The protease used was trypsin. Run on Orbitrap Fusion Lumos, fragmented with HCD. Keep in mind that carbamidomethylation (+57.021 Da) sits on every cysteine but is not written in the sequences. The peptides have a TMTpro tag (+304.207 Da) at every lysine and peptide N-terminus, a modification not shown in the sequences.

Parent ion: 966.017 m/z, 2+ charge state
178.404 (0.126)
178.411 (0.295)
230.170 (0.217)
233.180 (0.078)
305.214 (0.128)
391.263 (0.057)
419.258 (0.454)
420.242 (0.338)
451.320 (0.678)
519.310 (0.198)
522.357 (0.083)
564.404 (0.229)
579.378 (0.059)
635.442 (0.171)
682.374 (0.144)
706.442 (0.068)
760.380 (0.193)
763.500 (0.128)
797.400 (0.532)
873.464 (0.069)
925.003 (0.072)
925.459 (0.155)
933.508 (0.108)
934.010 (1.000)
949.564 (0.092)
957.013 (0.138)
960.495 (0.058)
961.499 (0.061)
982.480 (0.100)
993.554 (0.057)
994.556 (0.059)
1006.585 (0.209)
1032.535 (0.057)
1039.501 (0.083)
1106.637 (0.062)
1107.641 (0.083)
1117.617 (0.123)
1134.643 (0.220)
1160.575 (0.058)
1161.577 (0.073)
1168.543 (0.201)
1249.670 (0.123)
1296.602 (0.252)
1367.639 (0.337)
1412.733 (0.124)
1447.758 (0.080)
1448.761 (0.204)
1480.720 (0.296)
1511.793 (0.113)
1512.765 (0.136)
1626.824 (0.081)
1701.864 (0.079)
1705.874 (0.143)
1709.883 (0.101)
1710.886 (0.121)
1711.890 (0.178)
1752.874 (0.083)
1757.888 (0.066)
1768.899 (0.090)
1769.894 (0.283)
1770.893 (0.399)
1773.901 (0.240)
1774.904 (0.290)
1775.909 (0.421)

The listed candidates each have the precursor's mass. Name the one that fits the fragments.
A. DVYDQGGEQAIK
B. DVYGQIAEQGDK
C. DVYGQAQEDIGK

Best fit: A
Totals of matched b and y ions: 21 for A, 8 for B and 9 for C.

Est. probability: 90%
Labelled peaks:
305.214: whole tag
420.242: b1
451.320: y1
519.310: b2
564.404: y2
635.442: y3
682.374: b3
763.500: y4
797.400: b4
925.459: b5
949.564: y6
957.013: prec-18^2+
982.480: b6
1006.585: y7
1039.501: b7
1117.617: y8-17
1134.643: y8
1168.543: b8
1249.670: y9
1296.602: b9
1367.639: b10
1412.733: y10
1480.720: b11
1511.793: y11